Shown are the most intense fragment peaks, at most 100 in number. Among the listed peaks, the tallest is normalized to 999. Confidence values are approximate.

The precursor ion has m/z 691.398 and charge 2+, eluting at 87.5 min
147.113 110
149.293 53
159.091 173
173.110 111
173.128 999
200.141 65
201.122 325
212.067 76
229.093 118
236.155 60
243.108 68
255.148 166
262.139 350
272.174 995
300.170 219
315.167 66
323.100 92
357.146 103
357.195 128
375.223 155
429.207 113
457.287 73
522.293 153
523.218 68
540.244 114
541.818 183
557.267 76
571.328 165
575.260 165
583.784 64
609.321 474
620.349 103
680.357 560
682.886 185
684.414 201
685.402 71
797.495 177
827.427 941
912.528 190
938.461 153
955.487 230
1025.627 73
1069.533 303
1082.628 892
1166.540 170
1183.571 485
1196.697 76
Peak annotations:
mz,ion
159.091,imm W
255.148,y2-NH3
272.174,y2
300.170,b2
357.195,b3
457.287,y4
541.818,y10++
571.328,y5
682.886,precursor-NH3++
684.414,y6
797.495,y7
912.528,y8
1025.627,y9
1082.628,y10
Putative IDs:
1. WIGLDLINGKPR, very strong, 99%
Modifications: none
Bond coverage: 8 of 11
Precursor neutral mass: 1380.781 Da
Order not shown by the fragments: W1-I2, G9-K10, P11-R12
Apparently also in the isolation window: SLNNQFASFIDK [z=2] - y1 147.113, b2 201.122, y2 262.139, b3 315.167, y3 375.223, b4 429.207, y4 522.293, b5 557.267, y5 609.321, y6 680.357, y7 827.427, y8 955.487, y9 1069.533, y10 1183.571

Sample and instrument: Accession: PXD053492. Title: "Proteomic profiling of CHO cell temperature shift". The sample was obtained from Cricetulus griseus. Sample conditions: strain: CHO-K1 (monoclonal antibody producing); material: cells; medium: SFM-II; treatment: temperature shift to 31 °C. Protein digestion was performed with trypsin. Instrument and fragmentation method: Orbitrap Eclipse, HCD.